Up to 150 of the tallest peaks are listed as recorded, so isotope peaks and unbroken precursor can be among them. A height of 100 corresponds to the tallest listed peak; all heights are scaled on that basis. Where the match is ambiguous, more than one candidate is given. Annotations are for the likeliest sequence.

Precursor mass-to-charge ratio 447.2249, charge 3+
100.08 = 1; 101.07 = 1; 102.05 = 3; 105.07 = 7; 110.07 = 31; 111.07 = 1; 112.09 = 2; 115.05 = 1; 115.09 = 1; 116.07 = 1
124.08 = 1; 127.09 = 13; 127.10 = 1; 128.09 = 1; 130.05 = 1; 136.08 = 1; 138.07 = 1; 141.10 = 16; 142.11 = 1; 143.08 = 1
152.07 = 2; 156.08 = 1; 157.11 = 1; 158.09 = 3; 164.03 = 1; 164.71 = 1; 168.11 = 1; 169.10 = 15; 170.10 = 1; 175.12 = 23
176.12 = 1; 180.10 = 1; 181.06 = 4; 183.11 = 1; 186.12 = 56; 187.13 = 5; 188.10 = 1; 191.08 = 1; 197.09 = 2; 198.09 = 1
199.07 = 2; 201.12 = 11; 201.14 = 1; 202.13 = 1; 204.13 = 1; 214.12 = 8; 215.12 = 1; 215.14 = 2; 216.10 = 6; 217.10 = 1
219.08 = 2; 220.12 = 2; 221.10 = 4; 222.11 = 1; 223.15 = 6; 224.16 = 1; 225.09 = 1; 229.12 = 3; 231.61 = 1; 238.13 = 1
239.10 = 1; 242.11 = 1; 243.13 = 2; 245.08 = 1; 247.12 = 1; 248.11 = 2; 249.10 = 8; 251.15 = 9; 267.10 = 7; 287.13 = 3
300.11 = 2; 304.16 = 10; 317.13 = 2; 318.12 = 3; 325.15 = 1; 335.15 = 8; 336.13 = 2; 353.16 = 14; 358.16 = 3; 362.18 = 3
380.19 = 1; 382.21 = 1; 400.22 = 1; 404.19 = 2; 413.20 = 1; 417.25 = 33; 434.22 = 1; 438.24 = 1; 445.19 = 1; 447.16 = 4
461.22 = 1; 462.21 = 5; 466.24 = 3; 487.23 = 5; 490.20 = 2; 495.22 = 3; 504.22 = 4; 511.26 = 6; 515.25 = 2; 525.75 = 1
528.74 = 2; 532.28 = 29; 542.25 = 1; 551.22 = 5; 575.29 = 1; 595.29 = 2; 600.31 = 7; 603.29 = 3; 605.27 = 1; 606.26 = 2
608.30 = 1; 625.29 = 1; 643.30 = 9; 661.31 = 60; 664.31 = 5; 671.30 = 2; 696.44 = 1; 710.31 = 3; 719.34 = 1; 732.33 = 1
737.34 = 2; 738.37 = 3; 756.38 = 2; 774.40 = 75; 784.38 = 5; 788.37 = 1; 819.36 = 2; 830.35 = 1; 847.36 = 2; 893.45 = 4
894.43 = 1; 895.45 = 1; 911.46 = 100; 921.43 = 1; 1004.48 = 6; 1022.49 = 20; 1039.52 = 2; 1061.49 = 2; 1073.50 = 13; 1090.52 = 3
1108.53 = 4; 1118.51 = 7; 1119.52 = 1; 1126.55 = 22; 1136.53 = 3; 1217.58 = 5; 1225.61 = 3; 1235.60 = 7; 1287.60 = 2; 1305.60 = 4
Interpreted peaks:
ion	m/z
y7	911.46
y6	774.40
y5	661.31
a2	186.12
y3	417.25
immonium H	110.07
y4	532.28
y1	175.12
y9	1126.55
y8-NH3	1022.49
int SQH	353.16
int DL-CO	201.12
y2	304.16
y5-H2O	643.30
int HL	251.15
b2	214.12
int SQH-H2O	335.15
int HL-CO	223.15
y8-H2O^2+	511.26
int SQ	216.10
b8^2+	462.21
a2 M+1	187.13
y7-H2O	893.45
y9-H2O	1108.53
int SQHL	466.24
int LED	358.16
y1-NH3	158.09
y10	1225.61
int HLED	495.22
int HLE-H2O	362.18
immonium E	102.05
y2-NH3	287.13
int DL	229.12
b2-NH3	197.09
y4-NH3	515.25
int LE	243.13
y8	1039.52
immonium R-NH3	112.09
int LE-CO	215.14
immonium H M+1	111.07
y3-NH3	400.22
y7-NH3	894.43
int DL-CO M+1	202.13
immonium Q	101.07
y1 M+1	176.12
int SQ-H2O	198.09
int HL-CO M+1	224.16
int HLE	380.19
int ED	245.08
int SQ M+1	217.10
b2 M+1	215.12
int SQ-CO	188.10
y1-H2O	157.11
Hits:
* NVSQHLEDLER (0.99)
PTMs: none
Molecular formula: C55H90N18O21
Calculated mass: 1338.6528 Da
Precursor mass error: +0.1 ppm
Intensity explained: 71%
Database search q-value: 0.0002
Measured neutral mass: 1338.653 Da

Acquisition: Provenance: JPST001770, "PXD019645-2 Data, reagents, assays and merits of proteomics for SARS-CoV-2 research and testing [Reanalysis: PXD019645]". The peptides come from proteins digested with trypsin. The experiment used Orbitrap Fusion Lumos as its mass spectrometer.